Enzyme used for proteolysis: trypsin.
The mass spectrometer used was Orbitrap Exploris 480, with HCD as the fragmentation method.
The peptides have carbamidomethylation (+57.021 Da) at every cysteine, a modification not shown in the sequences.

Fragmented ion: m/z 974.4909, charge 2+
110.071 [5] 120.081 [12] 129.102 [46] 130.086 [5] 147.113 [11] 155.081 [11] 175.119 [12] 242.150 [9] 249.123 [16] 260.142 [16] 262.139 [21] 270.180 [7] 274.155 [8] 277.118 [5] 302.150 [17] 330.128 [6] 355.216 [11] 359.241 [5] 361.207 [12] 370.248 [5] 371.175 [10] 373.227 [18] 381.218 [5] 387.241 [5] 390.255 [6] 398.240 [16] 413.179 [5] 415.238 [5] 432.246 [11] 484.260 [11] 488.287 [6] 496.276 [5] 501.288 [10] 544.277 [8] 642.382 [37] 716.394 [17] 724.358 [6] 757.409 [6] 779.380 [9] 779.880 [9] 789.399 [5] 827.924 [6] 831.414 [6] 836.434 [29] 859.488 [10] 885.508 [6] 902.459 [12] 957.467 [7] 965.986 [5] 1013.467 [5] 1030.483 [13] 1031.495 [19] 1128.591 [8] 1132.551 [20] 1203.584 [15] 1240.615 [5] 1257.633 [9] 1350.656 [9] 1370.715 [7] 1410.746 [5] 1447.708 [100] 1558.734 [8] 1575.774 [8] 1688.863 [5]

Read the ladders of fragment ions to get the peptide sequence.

A neutral mass of 1946.967 Da follows from the precursor at m/z 974.4909 with charge 2+.

The y ladder begins at 19.018 (water plus a proton) and is read from the C-terminus:
y1 175.119: +156.101 = R
y3 359.241: +184.122 = a gap consistent with A + L/I
y4 488.287: +129.046 = E
y6 716.394: +228.107 = a gap consistent with D + L/I, or E + V, or M + P
y7 831.414: +115.020 = D
y8 902.459: +71.045 = A
y9 1031.495: +129.036 = E
y10 1132.551: +101.056 = T
y11 1203.584: +71.033 = A
y12 1350.656: +147.072 = F
y13 1447.708: +97.052 = P
y14 1575.774: +128.066 = Q
y15 1688.863: +113.089 = L/I
Difference between MH+ and the last y ion: 259.11 = a gap consistent with C(+57.02) + V, or M + Q

Reading from the N-terminal end, the b series starts at a proton (1.007):
b2 260.142: +259.135 = a gap consistent with K + M
b3 373.227: +113.085 = L/I
b4 501.288: +128.061 = Q

So far the sequence reads [259.135 Da]LQPFATEAD[228.107 Da]E[184.122 Da]R, with masses in place of the unread parts. I and L are not distinguished.

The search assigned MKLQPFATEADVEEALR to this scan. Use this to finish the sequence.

MK accounts for the 259.135 gap (calc. 259.135).
VE accounts for the 228.107 gap (calc. 228.111).
AL accounts for the 184.122 gap (calc. 184.121).
Peptide mass: 1946.977 Da (calculated).

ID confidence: 99%
Matched peaks: 175.119 y1+; 359.241 y3+; 488.287 y4+; 716.394 y6+; 831.414 y7+; 902.459 y8+; 1031.495 y9+; 1132.551 y10+; 1203.584 y11+; 1350.656 y12+; 1447.708 y13+; 724.358 y13++; 1575.774 y14+; 1688.863 y15+; 260.142 b2+; 373.227 b3+; 501.288 b4+; 1558.734 y14-NH3+; 779.380 y14-H2O++; 779.880 y14-NH3++; 355.216 b3-H2O+; 484.260 b4-NH3+; 965.986 prec-NH3++; 242.150 LQ internal; 330.128 EEA internal; 370.248 KLQ internal; 120.081 imm F